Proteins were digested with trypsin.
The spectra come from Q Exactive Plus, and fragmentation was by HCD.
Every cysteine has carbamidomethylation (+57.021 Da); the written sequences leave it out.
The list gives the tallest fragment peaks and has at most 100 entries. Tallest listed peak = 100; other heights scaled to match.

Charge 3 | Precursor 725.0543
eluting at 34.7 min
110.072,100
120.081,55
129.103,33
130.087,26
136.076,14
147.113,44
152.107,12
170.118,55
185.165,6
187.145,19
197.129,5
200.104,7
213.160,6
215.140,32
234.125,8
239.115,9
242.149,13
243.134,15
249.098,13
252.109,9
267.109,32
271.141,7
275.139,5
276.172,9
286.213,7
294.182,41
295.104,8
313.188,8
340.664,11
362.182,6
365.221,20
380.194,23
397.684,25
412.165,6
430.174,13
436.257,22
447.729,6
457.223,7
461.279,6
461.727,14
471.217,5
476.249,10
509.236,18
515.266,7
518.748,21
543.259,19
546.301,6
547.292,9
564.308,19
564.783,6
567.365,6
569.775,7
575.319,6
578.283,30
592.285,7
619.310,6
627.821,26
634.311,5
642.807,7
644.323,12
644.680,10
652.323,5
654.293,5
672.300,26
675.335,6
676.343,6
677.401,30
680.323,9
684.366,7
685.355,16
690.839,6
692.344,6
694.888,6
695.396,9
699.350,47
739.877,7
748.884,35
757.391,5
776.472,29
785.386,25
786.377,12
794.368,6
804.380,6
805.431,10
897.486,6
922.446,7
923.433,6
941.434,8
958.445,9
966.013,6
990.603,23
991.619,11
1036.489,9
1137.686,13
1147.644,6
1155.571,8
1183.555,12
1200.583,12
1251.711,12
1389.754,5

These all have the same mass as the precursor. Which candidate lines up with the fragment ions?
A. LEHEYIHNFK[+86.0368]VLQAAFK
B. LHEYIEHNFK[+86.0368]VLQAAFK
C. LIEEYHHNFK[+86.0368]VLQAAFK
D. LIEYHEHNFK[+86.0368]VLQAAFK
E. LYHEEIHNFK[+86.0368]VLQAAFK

Answer A: LEHEYIHNFK[+86.0368]VLQAAFK. b and y ions matched in the spectrum: 26 for A, 24 for B, 21 for C, 21 for D and 23 for E.

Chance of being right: 0.90
Ions assigned: 147.113 (y(1)) | 294.182 (y(2)) | 365.221 (y(3)) | 436.257 (y(4)) | 564.308 (y(5)) | 677.401 (y(6)) | 776.472 (y(7)) | 990.603 (y(8)) | 1251.711 (y(10)) | 694.888 (y(11)(2+)) | 897.486 (y(14)(2+)) | 966.013 (y(15)(2+)) | 243.134 (b(2)) | 380.194 (b(3)) | 509.236 (b(4)) | 672.300 (b(5)) | 785.386 (b(6)) | 922.446 (b(7)) | 461.727 (b(7)(2+)) | 1036.489 (b(8)) | 518.748 (b(8)(2+)) | 1183.555 (b(9)) | 592.285 (b(9)(2+)) | 699.350 (b(10)(2+)) | 748.884 (b(11)(2+)) | 805.431 (b(12)(2+)) | 129.103 (y(1)-18) | 130.087 (y(1)-17) | 276.172 (y(2)-18) | 547.292 (y(5)-17) | 362.182 (b(3)-18) | 654.293 (b(5)-18) | 690.839 (b(10)-17(2+)) | 739.877 (b(11)-18(2+)) | 215.140 (a(2)) | 757.391 (a(6)) | 185.165 (internal-VL-28) | 200.104 (internal-QA) | 213.160 (internal-VL) | 239.115 (internal-EH-28) | 242.149 (internal-LQ) | 249.098 (internal-EH-18) | 252.109 (internal-HN) | 267.109 (internal-EH) | 271.141 (internal-QAA) | 313.188 (internal-LQA) | 412.165 (internal-HEY-18) | 430.174 (internal-HEY) | 461.279 (internal-FK[+86.0368]V) | 476.249 (internal-NFK[+86.0368]) | 543.259 (internal-HEYI) | 575.319 (internal-NFK[+86.0368]V) | 110.072 (imm(H)) | 120.081 (imm(F)) | 136.076 (imm(Y)) | 695.396 (y(11)(2+) iso1)